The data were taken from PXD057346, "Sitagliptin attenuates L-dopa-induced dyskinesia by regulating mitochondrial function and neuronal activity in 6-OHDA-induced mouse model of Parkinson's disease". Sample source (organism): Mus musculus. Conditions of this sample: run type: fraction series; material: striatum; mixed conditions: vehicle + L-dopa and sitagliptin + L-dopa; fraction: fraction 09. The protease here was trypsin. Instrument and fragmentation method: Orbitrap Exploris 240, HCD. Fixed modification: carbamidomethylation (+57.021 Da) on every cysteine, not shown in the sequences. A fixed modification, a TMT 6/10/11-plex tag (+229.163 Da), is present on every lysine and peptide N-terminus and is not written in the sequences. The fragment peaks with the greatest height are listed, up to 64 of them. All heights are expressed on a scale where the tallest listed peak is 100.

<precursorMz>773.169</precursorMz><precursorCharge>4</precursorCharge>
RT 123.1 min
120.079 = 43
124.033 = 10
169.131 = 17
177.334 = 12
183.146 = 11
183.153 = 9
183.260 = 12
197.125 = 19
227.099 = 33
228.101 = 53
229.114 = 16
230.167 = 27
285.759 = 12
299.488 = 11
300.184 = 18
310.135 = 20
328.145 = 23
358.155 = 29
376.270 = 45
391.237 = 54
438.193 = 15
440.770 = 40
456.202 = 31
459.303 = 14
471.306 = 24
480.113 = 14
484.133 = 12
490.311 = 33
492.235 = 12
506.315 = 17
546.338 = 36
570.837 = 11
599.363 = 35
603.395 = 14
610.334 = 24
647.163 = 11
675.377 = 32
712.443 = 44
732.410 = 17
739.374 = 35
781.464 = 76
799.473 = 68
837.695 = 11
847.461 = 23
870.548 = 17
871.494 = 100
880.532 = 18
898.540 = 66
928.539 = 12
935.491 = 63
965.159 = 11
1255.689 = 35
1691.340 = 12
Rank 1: IGAQLSVLEDLALFPETQPVESM[Oxidation]K (probable)
Calculated monoisotopic mass: 3088.6772 Da; Matched intensity: 63%; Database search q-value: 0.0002; Protein's organism: Mus musculus; Neutral mass: 3088.647 Da
Annotation: 120.079 is imm. F, 230.167 is intact tag, 300.184 is internal LSV, 310.135 is internal PET-H2O, 328.145 is internal PET, 358.155 is internal LED, 376.270 is y1+, 456.202 is internal PETQ, 459.303 is y2-CH4SO+, 471.306 is b3+, 546.338 is y3-CH4SO+, 599.363 is b4+, 610.334 is y3+, 675.377 is y4-CH4SO+, 712.443 is b5+, 739.374 is y4+, 781.464 is b6-H2O+, 799.473 is b6+, 870.548 is a7+, 871.494 is y6-CH4SO+, 880.532 is b7-H2O+, 898.540 is b7+, 935.491 is y6+, 1255.689 is b10+